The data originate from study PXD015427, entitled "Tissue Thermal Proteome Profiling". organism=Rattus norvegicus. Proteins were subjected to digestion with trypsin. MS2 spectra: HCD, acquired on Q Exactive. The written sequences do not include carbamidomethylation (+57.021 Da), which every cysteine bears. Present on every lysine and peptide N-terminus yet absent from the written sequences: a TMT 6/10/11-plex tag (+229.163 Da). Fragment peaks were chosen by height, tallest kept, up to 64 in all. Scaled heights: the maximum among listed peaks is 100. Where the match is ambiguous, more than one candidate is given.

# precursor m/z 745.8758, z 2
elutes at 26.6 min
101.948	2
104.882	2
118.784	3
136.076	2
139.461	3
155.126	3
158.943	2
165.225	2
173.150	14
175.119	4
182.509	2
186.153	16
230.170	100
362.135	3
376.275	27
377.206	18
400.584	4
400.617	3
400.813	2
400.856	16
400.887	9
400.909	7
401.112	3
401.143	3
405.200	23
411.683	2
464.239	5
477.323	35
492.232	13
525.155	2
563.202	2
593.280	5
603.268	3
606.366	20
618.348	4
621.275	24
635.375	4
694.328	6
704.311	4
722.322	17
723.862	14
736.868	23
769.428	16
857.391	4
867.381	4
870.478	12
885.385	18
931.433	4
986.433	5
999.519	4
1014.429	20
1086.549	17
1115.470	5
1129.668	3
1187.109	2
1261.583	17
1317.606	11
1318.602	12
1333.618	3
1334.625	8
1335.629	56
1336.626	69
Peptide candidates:
  M[Oxidation]DEYTTEK: 55%
  M[Oxidation]DYETTEK: 15%
The peaks leave doubt about the order of one residue pair.
Observed mass: 1489.737 Da
Annotated peaks for the leading candidate:
101.948	2 = n/a
104.882	2 = n/a
118.784	3 = n/a
136.076	2 = Imm-Y
139.461	3 = n/a
155.126	3 = n/a
158.943	2 = n/a
165.225	2 = n/a
173.150	14 = n/a
175.119	4 = n/a
182.509	2 = n/a
186.153	16 = n/a
230.170	100 = tag ion
362.135	3 = n/a
376.275	27 = y1
377.206	18 = b1
400.584	4 = n/a
400.617	3 = n/a
400.813	2 = n/a
400.856	16 = n/a
400.887	9 = n/a
400.909	7 = n/a
401.112	3 = n/a
401.143	3 = n/a
405.200	23 = n/a
411.683	2 = n/a
464.239	5 = a2
477.323	35 = n/a
492.232	13 = b2
525.155	2 = n/a
563.202	2 = n/a
593.280	5 = a3
603.268	3 = b3-H2O
606.366	20 = y3
618.348	4 = n/a
621.275	24 = b3
635.375	4 = n/a
694.328	6 = n/a
704.311	4 = n/a
722.322	17 = n/a
723.862	14 = n/a
736.868	23 = parent-H2O(2+)
769.428	16 = n/a
857.391	4 = a5
867.381	4 = b5-H2O
870.478	12 = y5
885.385	18 = b5
931.433	4 = n/a
986.433	5 = b6
999.519	4 = y6
1014.429	20 = n/a
1086.549	17 = n/a
1115.470	5 = b7
1129.668	3 = n/a
1187.109	2 = n/a
1261.583	17 = n/a
1317.606	11 = n/a
1318.602	12 = n/a
1333.618	3 = n/a
1334.625	8 = n/a
1335.629	56 = n/a
1336.626	69 = n/a